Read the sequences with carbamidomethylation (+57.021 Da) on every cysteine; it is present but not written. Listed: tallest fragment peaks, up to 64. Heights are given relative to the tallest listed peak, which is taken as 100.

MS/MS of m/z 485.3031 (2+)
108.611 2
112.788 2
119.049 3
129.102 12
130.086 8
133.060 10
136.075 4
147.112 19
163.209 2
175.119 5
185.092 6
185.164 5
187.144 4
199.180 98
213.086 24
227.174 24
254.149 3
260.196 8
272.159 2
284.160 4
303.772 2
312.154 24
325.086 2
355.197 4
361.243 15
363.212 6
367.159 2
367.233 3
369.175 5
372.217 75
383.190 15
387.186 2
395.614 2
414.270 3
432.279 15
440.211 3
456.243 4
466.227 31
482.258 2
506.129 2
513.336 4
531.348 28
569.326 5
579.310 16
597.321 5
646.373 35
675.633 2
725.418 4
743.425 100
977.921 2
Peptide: ILPDVATIK
Assignment confidence: firm, 99%
Modified residues: none; Elemental formula: C45H80N10O13; Error: +1.0 ppm; Explained intensity: 81%; Cleavages seen: 7 of 8; Stretches of unproven order: none
What each peak is: {"129.102": "y1-H2O", "130.086": "y1-NH3", "147.112": "y1", "185.092": "int PD-CO", "199.180": "a2", "213.086": "int PD", "227.174": "b2", "254.149": "int VAT-H2O", "260.196": "y2", "272.159": "int VAT", "312.154": "int PDV", "361.243": "y3", "363.212": "y7-H2O++", "372.217": "y7++", "383.190": "int PDVA", "387.186": "int DVAT", "414.270": "y4-H2O", "432.279": "y4", "513.336": "y5-H2O", "531.348": "y5", "597.321": "int PDVATI", "646.373": "y6", "725.418": "y7-H2O", "743.425": "y7"}

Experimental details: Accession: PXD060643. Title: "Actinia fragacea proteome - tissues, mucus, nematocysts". The biological material was derived from Actinia fragacea. Digested with trypsin. MS used: Q Exactive HF.